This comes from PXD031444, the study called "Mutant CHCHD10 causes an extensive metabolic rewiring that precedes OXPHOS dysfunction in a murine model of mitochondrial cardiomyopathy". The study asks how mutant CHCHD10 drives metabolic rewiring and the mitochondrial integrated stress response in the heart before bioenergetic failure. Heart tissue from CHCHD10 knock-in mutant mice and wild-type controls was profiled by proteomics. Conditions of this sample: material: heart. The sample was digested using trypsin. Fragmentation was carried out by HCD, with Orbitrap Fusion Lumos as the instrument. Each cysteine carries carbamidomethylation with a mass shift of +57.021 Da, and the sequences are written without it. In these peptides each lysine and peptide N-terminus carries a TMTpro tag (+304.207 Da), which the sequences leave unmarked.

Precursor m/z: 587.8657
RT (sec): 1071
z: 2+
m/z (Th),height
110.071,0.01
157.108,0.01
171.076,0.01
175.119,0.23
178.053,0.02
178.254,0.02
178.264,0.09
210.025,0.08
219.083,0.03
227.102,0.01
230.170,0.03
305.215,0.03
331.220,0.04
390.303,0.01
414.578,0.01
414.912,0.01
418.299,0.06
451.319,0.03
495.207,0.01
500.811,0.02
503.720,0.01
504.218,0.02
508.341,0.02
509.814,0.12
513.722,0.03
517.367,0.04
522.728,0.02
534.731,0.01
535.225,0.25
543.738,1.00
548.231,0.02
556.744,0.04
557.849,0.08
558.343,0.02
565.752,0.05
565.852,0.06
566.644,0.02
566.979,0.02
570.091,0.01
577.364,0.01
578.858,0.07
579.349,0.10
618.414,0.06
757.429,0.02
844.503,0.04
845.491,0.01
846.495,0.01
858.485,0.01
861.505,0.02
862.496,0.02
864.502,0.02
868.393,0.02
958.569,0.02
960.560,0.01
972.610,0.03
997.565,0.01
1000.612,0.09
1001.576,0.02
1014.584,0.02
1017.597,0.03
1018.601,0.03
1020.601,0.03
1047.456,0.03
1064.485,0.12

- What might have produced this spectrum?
  IVTPERR
P(correct): 0.90

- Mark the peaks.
  175.119 (y1), 579.349 (precursor-NH3++), 1000.612 (b6), 578.858 (precursor-H2O++), 418.299 (b1), 618.414 (b3), 844.503 (b5), 331.220 (y2), 517.367 (b2), 972.610 (a6), 305.215 (intact tag), 500.811 (b6++), 757.429 (y6), 390.303 (a1), 157.108 (y1-H2O)

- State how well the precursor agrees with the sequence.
  Since the calculated m/z is 587.8650, the error works out to +1.2 ppm.

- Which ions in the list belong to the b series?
  b1, b2, b3, b5 and b6.

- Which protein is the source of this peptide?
  Caveolae-associated protein 4 (Cavin4, A2AMM0), residues 224 to 230.